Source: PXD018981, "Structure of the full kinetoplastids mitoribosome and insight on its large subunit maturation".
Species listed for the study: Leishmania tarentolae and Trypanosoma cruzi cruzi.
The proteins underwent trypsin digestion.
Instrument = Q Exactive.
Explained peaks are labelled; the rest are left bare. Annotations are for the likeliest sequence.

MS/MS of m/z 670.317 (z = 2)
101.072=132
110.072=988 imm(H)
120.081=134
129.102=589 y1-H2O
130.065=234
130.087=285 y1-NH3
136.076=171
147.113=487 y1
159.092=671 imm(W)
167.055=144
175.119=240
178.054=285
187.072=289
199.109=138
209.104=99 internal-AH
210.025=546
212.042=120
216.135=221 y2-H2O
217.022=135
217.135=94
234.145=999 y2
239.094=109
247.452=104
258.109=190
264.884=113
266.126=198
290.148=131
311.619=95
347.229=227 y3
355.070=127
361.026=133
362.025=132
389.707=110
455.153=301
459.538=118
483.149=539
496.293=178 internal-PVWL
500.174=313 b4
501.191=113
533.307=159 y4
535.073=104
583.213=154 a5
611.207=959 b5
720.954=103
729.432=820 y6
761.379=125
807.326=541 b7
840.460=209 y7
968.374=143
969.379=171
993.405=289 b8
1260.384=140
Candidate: C[+57.0215]MAHQ[-17.0265]PVWLSK
Reliability: favoured, 75%